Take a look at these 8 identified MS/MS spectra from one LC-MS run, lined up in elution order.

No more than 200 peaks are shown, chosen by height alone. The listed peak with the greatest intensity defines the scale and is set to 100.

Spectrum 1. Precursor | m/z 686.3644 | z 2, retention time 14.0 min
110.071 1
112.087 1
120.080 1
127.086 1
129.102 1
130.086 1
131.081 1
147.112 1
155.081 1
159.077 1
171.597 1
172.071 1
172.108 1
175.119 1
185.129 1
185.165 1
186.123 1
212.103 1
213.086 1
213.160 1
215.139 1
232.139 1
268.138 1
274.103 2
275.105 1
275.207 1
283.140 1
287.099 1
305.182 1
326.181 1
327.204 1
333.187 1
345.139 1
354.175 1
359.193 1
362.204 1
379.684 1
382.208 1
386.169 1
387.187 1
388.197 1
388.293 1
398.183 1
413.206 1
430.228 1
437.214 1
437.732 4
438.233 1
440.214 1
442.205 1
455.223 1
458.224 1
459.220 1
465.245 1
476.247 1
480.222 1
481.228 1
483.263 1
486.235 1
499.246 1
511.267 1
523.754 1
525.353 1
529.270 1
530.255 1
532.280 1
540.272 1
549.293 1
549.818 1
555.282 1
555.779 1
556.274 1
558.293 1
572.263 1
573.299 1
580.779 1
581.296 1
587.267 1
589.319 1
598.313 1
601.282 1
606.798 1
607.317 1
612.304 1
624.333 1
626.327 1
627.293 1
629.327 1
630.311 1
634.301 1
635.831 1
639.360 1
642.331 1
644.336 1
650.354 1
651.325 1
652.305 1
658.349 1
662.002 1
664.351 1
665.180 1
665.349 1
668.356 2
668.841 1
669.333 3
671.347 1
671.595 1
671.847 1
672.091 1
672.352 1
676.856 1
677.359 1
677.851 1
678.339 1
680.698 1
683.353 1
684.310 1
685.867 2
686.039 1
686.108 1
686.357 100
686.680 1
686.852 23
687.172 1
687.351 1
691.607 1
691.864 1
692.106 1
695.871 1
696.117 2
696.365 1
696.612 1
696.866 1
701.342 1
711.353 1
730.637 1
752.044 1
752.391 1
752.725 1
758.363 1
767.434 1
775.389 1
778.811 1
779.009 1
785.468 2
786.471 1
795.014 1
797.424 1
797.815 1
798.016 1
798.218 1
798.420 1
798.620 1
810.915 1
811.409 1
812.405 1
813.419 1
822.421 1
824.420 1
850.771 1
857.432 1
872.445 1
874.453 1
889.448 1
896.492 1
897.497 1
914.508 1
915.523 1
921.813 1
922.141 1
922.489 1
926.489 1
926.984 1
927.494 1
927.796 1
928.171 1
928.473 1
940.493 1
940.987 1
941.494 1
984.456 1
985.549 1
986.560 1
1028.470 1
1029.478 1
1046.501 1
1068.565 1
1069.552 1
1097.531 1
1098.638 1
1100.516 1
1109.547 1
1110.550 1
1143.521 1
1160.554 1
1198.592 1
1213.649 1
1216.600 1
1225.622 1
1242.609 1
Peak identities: 110.071 (imm H) | 129.102 (y1-H2O) | 130.086 (y1-NH3) | 131.081 (a2) | 147.112 (y1) | 159.077 (b2) | 274.103 (b3) | 275.105 (b3 13C) | 275.207 (y2) | 359.193 (a4) | 387.187 (b4) | 388.293 (y3) | 398.183 (internal PYH) | 430.228 (a5) | 440.214 (b5-H2O) | 458.224 (b5) | 511.267 (internal PYHL) | 525.353 (y4) | 549.818 (y9 2+) | 587.267 (b6) | 639.360 (internal PYHLK) | 677.359 (parent-H2O 2+) | 677.851 (parent-NH3 2+) | 785.468 (y6) | 786.471 (y6 13C) | 896.492 (y7-H2O) | 897.497 (y7-H2O 13C) | 914.508 (y7) | 984.456 (b9) | 985.549 (y8) | 986.560 (y8 13C) | 1097.531 (b10) | 1098.638 (y9) | 1213.649 (y10) | 1225.622 (b11)
Assignment: TGDLAEPYHLKK
P(correct): 90%
Competing matches: nothing close
Error: -3.8 ppm | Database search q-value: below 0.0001

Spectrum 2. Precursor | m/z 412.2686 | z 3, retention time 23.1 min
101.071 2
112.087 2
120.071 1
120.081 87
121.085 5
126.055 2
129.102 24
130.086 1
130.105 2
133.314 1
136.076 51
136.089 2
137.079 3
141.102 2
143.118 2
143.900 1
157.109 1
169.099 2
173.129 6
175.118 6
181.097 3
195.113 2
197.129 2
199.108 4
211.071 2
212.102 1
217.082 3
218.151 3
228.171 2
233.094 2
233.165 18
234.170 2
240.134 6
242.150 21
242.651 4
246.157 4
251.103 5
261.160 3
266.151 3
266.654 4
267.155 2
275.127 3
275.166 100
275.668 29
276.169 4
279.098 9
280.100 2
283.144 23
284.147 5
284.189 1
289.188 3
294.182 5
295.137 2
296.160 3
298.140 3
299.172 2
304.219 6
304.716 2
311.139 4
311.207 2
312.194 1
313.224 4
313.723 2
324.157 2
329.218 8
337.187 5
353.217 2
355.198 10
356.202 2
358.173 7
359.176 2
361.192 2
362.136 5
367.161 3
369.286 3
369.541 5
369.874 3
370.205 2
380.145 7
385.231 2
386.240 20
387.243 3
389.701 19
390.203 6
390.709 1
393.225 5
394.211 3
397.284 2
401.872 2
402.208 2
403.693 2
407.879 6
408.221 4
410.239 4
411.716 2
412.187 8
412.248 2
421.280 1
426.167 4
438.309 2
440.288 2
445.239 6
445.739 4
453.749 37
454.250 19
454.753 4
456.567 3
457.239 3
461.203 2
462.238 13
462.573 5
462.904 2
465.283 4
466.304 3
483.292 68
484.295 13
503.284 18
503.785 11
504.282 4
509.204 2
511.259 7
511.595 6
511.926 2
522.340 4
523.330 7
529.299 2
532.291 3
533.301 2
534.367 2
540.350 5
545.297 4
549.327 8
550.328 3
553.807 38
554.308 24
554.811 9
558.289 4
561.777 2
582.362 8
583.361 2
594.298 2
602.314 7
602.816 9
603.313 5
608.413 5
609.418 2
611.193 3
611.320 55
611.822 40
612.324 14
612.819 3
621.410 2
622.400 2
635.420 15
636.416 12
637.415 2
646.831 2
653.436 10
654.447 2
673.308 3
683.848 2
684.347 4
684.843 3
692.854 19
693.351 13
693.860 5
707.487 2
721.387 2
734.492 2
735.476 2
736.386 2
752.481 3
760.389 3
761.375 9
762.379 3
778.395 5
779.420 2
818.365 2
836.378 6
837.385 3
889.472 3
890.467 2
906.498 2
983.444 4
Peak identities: 101.071 (a1) | 120.081 (b2-H2O 2+) | 129.102 (y1-H2O) | 130.086 (y1-NH3) | 130.105 (y1-H2O 13C) | 218.151 (y2) | 233.165 (b4-H2O 2+) | 240.134 (b2-NH3) | 242.150 (y5 2+) | 242.651 (y5 2+ 13C) | 266.151 (internal PPA) | 289.188 (y3) | 294.182 (internal VPP) | 337.187 (internal PPAA) | 353.217 (b3-NH3) | 386.240 (y4) | 387.243 (y4 13C) | 397.284 (internal LLGI) | 466.304 (b4-NH3) | 483.292 (y5) | 484.295 (y5 13C) | 522.340 (b5-H2O) | 523.330 (b5-NH3) | 540.350 (b5) | 582.362 (y6) | 583.361 (y6 13C) | 635.420 (b6-H2O) | 653.436 (b6) | 734.492 (b7-H2O) | 735.476 (b7-NH3)
Assignment: QKLLGIVPPAAK
P(correct): 99%
Competing matches: nothing close
Error: +2.5 ppm | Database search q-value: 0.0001

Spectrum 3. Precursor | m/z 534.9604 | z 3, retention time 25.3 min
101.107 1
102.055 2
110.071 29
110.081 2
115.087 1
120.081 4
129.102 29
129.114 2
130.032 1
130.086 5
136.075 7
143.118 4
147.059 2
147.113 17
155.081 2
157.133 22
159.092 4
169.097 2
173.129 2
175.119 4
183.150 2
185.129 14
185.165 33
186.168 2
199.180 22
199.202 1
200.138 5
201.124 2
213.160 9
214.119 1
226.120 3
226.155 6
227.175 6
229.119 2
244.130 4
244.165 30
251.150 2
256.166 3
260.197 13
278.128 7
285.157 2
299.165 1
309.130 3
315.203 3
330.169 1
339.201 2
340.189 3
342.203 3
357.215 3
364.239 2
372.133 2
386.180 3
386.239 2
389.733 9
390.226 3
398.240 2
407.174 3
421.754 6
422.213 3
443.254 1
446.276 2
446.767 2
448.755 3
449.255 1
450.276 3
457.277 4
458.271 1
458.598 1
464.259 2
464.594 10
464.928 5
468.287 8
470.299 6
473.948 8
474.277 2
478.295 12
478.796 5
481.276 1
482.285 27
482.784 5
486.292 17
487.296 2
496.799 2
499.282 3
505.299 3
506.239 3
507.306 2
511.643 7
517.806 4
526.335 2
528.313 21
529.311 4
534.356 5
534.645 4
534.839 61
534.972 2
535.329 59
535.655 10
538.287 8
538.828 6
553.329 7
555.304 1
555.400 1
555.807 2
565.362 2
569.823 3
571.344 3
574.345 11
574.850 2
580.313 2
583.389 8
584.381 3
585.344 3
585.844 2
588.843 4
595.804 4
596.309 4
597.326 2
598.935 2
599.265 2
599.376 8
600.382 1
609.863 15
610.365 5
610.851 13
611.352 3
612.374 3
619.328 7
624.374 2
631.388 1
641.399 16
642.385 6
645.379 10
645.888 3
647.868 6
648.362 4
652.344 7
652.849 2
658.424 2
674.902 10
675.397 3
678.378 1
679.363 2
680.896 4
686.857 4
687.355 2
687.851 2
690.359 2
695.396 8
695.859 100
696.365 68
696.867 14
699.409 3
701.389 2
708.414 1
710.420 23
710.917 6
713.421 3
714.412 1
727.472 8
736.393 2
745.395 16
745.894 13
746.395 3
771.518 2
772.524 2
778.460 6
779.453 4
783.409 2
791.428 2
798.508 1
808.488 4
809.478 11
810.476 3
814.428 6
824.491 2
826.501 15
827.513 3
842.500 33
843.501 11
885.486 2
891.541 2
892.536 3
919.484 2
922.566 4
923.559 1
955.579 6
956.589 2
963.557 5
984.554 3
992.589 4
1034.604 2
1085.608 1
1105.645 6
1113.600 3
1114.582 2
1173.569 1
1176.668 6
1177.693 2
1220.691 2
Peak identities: 102.055 (imm E) | 129.114 (imm R) | 175.119 (y1) | 185.165 (a2) | 186.168 (a2 13C) | 213.160 (b2) | 278.128 (y2) | 342.203 (internal LVE) | 407.174 (y3) | 506.239 (y4) | 538.287 (y9 2+) | 595.804 (y10 2+) | 596.309 (y10 2+ 13C) | 619.328 (y5) | 652.344 (y11 2+) | 652.849 (y11 2+ 13C) | 686.857 (y12-H2O 2+) | 687.355 (y12-H2O 2+ 13C) | 687.851 (y12-H2O 2+ 13C2) | 690.359 (y6) | 695.859 (y12 2+) | 696.365 (y12 2+ 13C) | 696.867 (y12 2+ 13C2) | 736.393 (y13-H2O 2+) | 745.395 (y13 2+) | 745.894 (y13 2+ 13C) | 746.395 (y13 2+ 13C2) | 984.554 (b9) | 1173.569 (y10-NH3)
Assignment: LVSLDRQTALVECR
P(correct): 99%
Competing matches: nothing close
Error: +2.1 ppm | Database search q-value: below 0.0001
Probably mixed in: ALAKDLTLHIAAAAPK (3+, m/z 535.32): 147.113 (y1) | 185.129 (b2) | 244.165 (y2) | 256.166 (b3) | 315.203 (y3) | 386.239 (y4) | 457.277 (y5) | 528.313 (y6) | 612.374 (b6) | 641.399 (y7) | 713.421 (b7) | 778.460 (y8) | 826.501 (b8) | 891.541 (y9) | 963.557 (b9) | 992.589 (y10)

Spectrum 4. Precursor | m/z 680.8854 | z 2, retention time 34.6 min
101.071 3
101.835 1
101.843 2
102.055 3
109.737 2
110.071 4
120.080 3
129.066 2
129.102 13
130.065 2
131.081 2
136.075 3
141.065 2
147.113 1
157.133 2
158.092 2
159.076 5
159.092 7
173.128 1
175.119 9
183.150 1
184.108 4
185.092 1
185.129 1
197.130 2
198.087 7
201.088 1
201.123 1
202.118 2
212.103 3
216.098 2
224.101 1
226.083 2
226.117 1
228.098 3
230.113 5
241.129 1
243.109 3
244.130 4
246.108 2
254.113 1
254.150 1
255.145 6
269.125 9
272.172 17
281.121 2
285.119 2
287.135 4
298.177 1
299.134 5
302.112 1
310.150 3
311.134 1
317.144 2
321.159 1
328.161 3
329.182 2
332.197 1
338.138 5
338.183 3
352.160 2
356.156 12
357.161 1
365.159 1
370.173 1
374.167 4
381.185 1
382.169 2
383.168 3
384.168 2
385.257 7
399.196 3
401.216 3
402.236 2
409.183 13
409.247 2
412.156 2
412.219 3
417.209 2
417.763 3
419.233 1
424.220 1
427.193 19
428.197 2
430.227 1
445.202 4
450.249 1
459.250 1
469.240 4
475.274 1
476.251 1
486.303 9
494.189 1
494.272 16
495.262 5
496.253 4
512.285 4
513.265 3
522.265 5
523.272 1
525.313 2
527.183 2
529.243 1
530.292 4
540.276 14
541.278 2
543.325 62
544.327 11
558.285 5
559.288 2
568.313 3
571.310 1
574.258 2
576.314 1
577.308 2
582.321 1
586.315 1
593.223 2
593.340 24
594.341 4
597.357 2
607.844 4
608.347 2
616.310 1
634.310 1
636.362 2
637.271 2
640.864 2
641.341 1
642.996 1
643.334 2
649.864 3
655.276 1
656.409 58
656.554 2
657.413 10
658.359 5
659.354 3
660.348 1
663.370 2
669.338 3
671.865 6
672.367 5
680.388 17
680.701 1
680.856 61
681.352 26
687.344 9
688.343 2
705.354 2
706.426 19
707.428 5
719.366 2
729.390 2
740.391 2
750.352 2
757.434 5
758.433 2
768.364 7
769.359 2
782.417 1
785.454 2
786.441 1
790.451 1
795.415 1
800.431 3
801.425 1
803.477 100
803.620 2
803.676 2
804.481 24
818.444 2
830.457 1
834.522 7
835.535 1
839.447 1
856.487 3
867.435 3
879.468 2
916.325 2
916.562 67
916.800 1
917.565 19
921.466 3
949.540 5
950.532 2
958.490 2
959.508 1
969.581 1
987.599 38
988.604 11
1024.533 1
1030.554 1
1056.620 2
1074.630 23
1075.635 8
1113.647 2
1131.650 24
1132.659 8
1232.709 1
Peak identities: 101.071 (a2) | 120.080 (imm F) | 129.066 (b2) | 131.081 (internal GT-CO) | 141.065 (internal GT-H2O) | 157.133 (internal AL-CO) | 158.092 (y1-NH3) | 159.076 (internal GT) | 175.119 (y1) | 185.129 (internal AL) | 198.087 (internal GTG-H2O) | 202.118 (a3) | 212.103 (b3-H2O) | 216.098 (internal GTG) | 228.098 (internal TGS-H2O) | 230.113 (b3) | 246.108 (internal TGS) | 255.145 (y2-NH3) | 269.125 (b4-H2O) | 272.172 (y2) | 287.135 (b4) | 317.144 (internal TGSA) | 329.182 (internal GSAL) | 332.197 (internal ALF) | 356.156 (b5-H2O) | 357.161 (b5-H2O 13C) | 374.167 (b5) | 385.257 (y3) | 417.209 (a6) | 427.193 (b6-H2O) | 428.197 (b6-H2O 13C) | 445.202 (b6) | 486.303 (y4) | 525.313 (y5-H2O) | 530.292 (a7) | 540.276 (b7-H2O) | 541.278 (b7-H2O 13C) | 543.325 (y5) | 544.327 (y5 13C) | 558.285 (b7) | 559.288 (b7 13C) | 607.844 (y12-H2O 2+) | 608.347 (y12-H2O 2+ 13C) | 636.362 (y13-H2O 2+) | 656.409 (y6) | 657.413 (y6 13C) | 687.344 (b8-H2O) | 688.343 (b8-H2O 13C) | 705.354 (b8) | 790.451 (a9) | 800.431 (b9-H2O) | 803.477 (y7) | 804.481 (y7 13C) | 818.444 (b9) | 916.562 (y8) | 917.565 (y8 13C) | 969.581 (y9-H2O) | 987.599 (y9) | 988.604 (y9 13C) | 1056.620 (y10-H2O) | 1074.630 (y10) | 1075.635 (y10 13C) | 1113.647 (y11-H2O) | 1131.650 (y11) | 1132.659 (y11 13C) | 1232.709 (y12)
Assignment: AGTGSALFLGTLPR
P(correct): 99%
Competing matches: nothing close
Error: +3.8 ppm | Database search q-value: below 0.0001

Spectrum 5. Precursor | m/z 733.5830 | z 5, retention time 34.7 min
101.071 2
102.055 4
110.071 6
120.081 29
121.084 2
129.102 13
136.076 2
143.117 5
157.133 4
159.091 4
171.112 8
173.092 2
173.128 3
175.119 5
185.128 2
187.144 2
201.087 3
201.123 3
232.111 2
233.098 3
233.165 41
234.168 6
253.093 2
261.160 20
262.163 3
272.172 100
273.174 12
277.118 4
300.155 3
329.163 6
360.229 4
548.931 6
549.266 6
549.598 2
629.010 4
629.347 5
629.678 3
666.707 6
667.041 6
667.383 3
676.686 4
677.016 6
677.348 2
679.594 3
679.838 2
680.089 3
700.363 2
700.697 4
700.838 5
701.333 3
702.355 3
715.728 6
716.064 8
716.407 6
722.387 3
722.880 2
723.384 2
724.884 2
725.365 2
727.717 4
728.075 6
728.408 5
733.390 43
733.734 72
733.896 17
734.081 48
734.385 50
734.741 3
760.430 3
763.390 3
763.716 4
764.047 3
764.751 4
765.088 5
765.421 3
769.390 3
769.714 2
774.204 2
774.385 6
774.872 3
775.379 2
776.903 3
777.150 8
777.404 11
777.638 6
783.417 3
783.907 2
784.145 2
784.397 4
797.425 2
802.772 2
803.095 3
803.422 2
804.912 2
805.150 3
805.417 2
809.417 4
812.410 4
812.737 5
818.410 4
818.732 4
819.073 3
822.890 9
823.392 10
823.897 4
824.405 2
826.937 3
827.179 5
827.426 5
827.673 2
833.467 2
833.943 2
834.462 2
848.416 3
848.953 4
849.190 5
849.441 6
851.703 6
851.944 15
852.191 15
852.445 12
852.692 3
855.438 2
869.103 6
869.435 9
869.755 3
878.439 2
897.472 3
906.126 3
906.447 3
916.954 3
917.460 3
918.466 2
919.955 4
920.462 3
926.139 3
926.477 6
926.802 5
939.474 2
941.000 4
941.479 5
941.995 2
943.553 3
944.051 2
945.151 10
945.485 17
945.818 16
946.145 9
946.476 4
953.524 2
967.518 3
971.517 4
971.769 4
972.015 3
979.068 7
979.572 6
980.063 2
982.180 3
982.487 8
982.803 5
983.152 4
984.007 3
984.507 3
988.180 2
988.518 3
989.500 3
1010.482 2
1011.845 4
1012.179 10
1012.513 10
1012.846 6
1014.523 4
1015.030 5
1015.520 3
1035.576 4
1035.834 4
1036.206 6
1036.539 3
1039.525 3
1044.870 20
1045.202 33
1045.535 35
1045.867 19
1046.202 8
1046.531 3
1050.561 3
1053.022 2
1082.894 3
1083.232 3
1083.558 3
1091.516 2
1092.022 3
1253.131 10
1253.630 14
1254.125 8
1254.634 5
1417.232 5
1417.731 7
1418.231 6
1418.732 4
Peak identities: 101.071 (imm Q) | 102.055 (imm E) | 110.071 (imm H) | 120.081 (imm F) | 121.084 (imm F 13C) | 136.076 (imm Y) | 159.091 (imm W) | 175.119 (y1) | 233.165 (a2) | 234.168 (a2 13C) | 261.160 (b2) | 262.163 (b2 13C) | 272.172 (y2) | 273.174 (y2 13C) | 300.155 (internal VAE) | 329.163 (internal PCK) | 360.229 (b3) | 784.397 (y6) | 818.410 (y19 3+) | 849.441 (b14 2+) | 855.438 (y14 2+) | 919.955 (y15 2+) | 920.462 (y15 2+ 13C) | 926.139 (y22 3+) | 926.477 (y22 3+ 13C) | 967.518 (b9-H2O) | 984.007 (y16 2+) | 984.507 (y16 2+ 13C)
Assignment: FIVAEPCKPLIYWHKELMNQERPGFLHDPR
P(correct): 90%
Competing matches: nothing close
Error: +3.9 ppm | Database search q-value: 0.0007

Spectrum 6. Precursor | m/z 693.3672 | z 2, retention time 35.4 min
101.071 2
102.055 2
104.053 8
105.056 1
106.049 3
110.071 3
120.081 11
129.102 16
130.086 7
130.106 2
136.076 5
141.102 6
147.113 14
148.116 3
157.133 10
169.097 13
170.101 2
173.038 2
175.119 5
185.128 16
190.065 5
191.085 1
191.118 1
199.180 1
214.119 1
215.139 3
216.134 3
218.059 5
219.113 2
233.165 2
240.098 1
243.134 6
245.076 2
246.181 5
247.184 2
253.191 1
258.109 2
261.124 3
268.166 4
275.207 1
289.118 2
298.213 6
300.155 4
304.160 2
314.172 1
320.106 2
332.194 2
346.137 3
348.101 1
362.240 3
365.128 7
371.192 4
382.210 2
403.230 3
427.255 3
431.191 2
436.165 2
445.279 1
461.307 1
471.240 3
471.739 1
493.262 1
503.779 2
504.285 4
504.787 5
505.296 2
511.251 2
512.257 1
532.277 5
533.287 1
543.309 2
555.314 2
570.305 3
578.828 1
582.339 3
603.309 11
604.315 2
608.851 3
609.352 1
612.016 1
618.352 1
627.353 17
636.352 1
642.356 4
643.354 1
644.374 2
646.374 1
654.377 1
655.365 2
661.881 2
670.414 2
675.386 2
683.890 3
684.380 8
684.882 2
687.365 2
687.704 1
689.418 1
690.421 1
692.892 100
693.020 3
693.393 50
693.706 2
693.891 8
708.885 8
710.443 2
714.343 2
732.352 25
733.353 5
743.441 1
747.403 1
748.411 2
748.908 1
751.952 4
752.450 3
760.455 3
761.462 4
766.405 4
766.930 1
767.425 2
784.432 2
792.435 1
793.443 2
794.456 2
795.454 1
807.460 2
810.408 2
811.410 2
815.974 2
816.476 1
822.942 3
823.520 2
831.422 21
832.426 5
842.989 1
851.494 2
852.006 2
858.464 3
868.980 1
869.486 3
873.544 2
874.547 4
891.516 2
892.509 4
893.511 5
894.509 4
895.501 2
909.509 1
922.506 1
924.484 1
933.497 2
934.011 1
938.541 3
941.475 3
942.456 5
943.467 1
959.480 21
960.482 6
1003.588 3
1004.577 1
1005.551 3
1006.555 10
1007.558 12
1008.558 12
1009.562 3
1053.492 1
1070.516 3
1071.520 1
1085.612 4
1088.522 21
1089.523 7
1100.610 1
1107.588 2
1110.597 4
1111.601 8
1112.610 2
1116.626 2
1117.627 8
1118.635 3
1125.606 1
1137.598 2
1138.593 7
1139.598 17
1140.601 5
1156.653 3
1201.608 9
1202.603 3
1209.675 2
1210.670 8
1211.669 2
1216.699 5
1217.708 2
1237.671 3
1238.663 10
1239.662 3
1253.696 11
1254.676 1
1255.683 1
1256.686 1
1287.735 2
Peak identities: 101.071 (imm Q) | 102.055 (imm E) | 157.133 (a2) | 175.119 (y1) | 185.128 (b2) | 298.213 (b3) | 300.155 (internal VEA) | 304.160 (y2) | 371.192 (internal LEQ) | 403.230 (y3) | 427.255 (b4) | 471.240 (y8-H2O 2+) | 471.739 (y8-H2O 2+ 13C) | 532.277 (y4) | 555.314 (b5) | 603.309 (y5) | 604.315 (y5 13C) | 654.377 (b6) | 714.343 (y6-H2O) | 732.352 (y6) | 733.353 (y6 13C) | 766.405 (b7-NH3) | 831.422 (y7) | 832.426 (y7 13C) | 941.475 (y8-H2O) | 942.456 (y8-NH3) | 943.467 (y8-NH3 13C) | 959.480 (y8) | 960.482 (y8 13C) | 1070.516 (y9-H2O) | 1071.520 (y9-H2O 13C) | 1088.522 (y9) | 1089.523 (y9 13C) | 1201.608 (y10) | 1202.603 (y10 13C)
Assignment: ALLEQVEAEVER
P(correct): 99%
Competing matches: nothing close
Error: +0.0 ppm | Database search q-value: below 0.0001
Probably mixed in: NCFALDYPAFDIKHLGQK (3+, m/z 694.02): 147.113 (y1) | 218.059 (b2) | 332.194 (y3) | 365.128 (b3) | 436.165 (b4) | 445.279 (y4) | 582.339 (y5) | 823.520 (y7) | 938.541 (y8) | 1085.612 (y9) | 1156.653 (y10) | 1253.696 (y11)

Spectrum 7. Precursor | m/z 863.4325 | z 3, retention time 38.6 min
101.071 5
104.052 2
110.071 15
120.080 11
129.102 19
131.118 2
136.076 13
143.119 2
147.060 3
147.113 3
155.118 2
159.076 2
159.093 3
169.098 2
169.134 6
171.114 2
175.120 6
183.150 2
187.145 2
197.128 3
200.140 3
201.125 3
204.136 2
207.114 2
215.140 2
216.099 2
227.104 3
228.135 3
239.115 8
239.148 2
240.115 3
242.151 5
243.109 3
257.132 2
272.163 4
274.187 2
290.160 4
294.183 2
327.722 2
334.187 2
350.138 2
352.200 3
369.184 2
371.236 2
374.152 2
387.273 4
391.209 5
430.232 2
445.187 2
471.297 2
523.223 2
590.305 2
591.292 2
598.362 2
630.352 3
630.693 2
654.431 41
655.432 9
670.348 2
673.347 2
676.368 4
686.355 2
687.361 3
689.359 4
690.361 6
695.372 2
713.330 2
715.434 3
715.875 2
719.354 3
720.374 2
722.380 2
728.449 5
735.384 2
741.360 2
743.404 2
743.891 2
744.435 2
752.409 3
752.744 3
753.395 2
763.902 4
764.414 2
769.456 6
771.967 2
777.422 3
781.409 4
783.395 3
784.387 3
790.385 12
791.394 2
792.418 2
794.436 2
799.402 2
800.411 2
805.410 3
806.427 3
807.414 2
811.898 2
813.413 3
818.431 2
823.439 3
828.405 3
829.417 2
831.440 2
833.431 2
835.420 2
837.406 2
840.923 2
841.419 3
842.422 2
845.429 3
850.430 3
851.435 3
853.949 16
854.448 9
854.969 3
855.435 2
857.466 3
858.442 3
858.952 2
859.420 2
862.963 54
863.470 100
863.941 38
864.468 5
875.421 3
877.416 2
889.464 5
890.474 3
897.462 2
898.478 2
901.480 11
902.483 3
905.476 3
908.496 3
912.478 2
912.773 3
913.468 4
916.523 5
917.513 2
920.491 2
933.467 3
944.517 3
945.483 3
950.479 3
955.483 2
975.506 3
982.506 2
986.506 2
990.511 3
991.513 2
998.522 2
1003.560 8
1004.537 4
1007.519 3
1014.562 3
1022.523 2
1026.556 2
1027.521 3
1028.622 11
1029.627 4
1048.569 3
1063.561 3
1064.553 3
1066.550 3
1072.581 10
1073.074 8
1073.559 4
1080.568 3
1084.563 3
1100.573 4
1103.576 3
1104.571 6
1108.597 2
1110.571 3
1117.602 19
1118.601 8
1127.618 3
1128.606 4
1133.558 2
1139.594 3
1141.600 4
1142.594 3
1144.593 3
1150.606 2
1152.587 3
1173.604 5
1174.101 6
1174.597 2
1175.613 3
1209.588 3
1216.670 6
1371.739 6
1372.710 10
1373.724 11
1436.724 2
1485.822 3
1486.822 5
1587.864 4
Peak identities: 101.071 (a1) | 120.080 (b2-H2O 2+) | 136.076 (imm Y) | 175.120 (y1) | 239.148 (b2-H2O) | 274.187 (y2) | 327.722 (y6 2+) | 350.138 (internal FDS) | 387.273 (y3) | 523.223 (internal PYFD) | 654.431 (y6) | 655.432 (y6 13C) | 769.456 (y7) | 916.523 (y8) | 1003.560 (y9) | 1100.573 (y10-NH3) | 1117.602 (y10) | 1118.601 (y10 13C) | 1216.670 (y11)
Assignment: QKNPYFDSTAGYVNSFDPGILVR
P(correct): 90%
Competing matches: nothing close
Error: +1.9 ppm | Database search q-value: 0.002

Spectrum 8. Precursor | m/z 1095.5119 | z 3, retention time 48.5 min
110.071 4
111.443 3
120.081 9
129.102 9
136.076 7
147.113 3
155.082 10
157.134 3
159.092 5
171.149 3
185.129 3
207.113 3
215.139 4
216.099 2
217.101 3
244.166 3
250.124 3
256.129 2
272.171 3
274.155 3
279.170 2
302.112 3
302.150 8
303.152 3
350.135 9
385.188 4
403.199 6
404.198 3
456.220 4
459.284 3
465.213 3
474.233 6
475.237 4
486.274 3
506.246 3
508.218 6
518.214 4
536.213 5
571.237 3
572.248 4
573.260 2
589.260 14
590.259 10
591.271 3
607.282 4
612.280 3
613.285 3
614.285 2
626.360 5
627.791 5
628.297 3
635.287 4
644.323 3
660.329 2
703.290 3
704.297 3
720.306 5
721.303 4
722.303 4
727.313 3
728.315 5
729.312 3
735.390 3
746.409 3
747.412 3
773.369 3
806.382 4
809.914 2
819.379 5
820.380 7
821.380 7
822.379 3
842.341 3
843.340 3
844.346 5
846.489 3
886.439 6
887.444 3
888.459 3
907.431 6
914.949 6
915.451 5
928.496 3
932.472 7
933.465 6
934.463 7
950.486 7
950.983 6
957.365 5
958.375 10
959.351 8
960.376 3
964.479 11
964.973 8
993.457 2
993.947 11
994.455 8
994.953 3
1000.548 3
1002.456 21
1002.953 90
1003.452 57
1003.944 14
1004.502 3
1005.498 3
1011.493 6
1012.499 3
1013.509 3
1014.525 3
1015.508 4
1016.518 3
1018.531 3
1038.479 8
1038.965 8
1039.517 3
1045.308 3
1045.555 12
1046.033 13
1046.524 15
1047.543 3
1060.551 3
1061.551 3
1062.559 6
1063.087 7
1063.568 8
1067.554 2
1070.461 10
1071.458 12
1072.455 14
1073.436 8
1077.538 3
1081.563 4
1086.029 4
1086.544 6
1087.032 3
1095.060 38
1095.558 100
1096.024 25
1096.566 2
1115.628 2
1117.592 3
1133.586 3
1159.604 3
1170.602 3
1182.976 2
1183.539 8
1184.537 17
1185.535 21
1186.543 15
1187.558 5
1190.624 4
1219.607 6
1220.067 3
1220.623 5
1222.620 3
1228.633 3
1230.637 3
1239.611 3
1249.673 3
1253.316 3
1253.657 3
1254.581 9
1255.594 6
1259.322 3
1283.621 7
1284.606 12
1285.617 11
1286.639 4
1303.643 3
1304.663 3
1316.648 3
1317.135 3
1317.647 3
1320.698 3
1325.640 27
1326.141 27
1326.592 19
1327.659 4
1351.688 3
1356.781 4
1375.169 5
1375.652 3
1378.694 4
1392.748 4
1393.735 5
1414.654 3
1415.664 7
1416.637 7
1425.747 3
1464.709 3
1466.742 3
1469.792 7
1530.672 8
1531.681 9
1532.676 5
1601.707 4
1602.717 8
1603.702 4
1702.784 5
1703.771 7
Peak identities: 120.081 (imm F) | 129.102 (y1-H2O) | 147.113 (y1) | 159.092 (imm W) | 207.113 (a2) | 215.139 (y4-NH3 2+) | 217.101 (b2-H2O) | 350.135 (b3) | 508.218 (a4) | 518.214 (b4-H2O) | 536.213 (b4) | 607.282 (a5) | 635.287 (b5) | 747.412 (y7) | 846.489 (y8) | 1038.965 (b18-H2O 2+) | 1045.555 (y10-NH3) | 1062.559 (y10) | 1133.586 (y11) | 1190.624 (y12) | 1219.607 (y23 2+) | 1316.648 (y25-H2O 2+) | 1325.640 (y25 2+) | 1326.141 (y25 2+ 13C) | 1375.169 (y26 2+) | 1378.694 (y14) | 1464.709 (y15-NH3)
Assignment: SFDWVPDFRQLEEGPCSTGATDVSDVLSVK
P(correct): 90%
Competing matches: nothing close
Error: -6.2 ppm | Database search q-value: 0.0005

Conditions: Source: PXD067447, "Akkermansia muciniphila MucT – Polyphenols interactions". Source species: Akkermansia muciniphila ATCC BAA-835. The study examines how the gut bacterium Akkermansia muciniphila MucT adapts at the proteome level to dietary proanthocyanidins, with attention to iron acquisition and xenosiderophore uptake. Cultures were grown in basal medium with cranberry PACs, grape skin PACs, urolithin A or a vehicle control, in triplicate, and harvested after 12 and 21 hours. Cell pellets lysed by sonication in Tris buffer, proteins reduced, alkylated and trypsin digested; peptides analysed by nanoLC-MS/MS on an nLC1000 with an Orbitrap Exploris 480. The sample: strain: MucT (ATCC BAA-835); material: cells; medium: basal medium; treatment: vehicle control; time: 12 h. Proteolysis was carried out with trypsin. Spectra from Orbitrap Exploris 480, fragmentation method HCD.